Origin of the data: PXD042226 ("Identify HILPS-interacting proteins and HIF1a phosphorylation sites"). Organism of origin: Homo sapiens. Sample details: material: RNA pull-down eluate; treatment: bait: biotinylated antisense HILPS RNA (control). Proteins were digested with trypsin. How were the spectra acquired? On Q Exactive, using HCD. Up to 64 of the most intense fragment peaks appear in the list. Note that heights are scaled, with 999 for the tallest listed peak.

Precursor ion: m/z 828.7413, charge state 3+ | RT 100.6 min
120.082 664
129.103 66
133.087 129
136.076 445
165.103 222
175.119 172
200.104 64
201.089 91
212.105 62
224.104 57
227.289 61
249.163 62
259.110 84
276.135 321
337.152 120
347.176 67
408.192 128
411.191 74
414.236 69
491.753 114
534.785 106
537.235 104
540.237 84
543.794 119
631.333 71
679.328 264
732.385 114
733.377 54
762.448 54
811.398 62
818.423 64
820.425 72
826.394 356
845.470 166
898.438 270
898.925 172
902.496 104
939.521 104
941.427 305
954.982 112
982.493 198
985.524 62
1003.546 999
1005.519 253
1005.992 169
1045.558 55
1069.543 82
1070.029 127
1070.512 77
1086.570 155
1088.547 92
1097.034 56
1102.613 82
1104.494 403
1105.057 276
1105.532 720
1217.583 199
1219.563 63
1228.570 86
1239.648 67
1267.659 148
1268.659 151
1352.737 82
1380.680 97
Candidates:
* RFQAQTLGTTYIYDFPEMFR: 99%
Chemical formula: C115H166N28O32S; Precursor mass error: +3.1 ppm; Matched intensity: 53%; Cleavages seen: 11 of 19; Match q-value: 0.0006; Protein match: Acetyl-CoA carboxylase 2 (ACACB, O00763); Precursor neutral mass: 2483.202 Da
Fragment matches:
  1003.546 b9
  120.082 imm. F
  136.076 imm. Y
  1104.494 y8
  826.394 y6
  276.135 int FQ
  941.427 y7
  679.328 y5
  1217.583 y9
  982.493 y16-H2O++
  175.119 y1
  845.470 b7
  1086.570 b10-H2O
  1268.659 b11 M+1
  1267.659 b11
  543.794 b10-H2O++
  732.385 b6
  902.496 b8
  631.333 b5
  414.236 b7-H2O++
  347.176 int FQA
  200.104 int QA
  985.524 b9-H2O